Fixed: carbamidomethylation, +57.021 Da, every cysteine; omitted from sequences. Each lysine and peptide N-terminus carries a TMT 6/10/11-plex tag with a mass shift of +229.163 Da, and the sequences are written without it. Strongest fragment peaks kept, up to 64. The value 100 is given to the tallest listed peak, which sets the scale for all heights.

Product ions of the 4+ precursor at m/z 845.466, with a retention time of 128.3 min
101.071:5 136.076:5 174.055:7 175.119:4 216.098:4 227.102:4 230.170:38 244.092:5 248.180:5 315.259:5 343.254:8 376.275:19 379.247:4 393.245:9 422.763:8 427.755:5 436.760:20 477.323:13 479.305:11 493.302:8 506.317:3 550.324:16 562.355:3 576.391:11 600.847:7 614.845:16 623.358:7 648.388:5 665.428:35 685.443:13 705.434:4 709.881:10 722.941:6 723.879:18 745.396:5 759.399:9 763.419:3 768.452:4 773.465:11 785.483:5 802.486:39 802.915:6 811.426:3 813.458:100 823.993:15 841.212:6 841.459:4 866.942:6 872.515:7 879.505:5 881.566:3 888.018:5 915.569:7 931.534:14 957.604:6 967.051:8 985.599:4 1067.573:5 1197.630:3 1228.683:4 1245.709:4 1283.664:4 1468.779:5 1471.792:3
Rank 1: RSALQSINEW[Dioxidation]ASQTTDGKLPEVTK
Conf.: 90%
Other possibilities: none in contention
Mods: dioxidation on W10
Formula: C138[13C]12H247N36[15N]3O48
Theoretical neutral mass: 3377.8399 Da
Share of listed intensity explained: 63%
Protein: Serpin H1 (Serpinh1, P19324)
Residues: 166-189
Observed mass: 3377.835 Da
Residues whose order the peaks leave open: R1-Q5, G17-K18
Ion assignments:
  376.275 y1 +K
  477.323 y2 +T
  576.391 y3 +V
  705.434 y4 +E
  802.486 y5 +P
  915.569 y6 +L
  665.428 y8 2+ +GK
  722.941 y9 2+ +D
  773.465 y10 2+ +T
  823.993 y11 2+ +T
  888.018 y12 2+ +Q
  931.534 y13 2+ +S
  967.051 y14 2+ +A
  1197.630 y17 2+ +NEW[Dioxidation]
  785.483 b5
  393.245 b5 2+
  872.515 b6 +S
  436.760 b6 2+
  985.599 b7 +I
  493.302 b7 2+
  550.324 b8 2+ +N
  1228.683 b9 +E
  614.845 b9 2+
  723.879 b10 2+ +W[Dioxidation]
  759.399 b11 2+ +A
  802.915 b12 2+ +S
  866.942 b13 2+ +Q
  879.505 y12-NH3 2+
  1067.573 y15-NH3 2+
  768.452 b5-NH3
  427.755 b6-H2O 2+
  957.604 a7
  841.212 precursor-NH3 4+
  216.098 internal QS
  227.102 internal PE
  244.092 internal NE
  101.071 imm Q
  230.170 whole tag
  841.459 precursor-NH3 4+ 13C

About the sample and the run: Organism: Mus musculus. Sample details: material: primary lung fibroblasts; tmt channels: control, hypoosmotic, hyperosmotic, low temperature, high temperature (duplicates) mixed in one run. Proteins were subjected to digestion with trypsin. How were the spectra acquired? On Q Exactive, using HCD.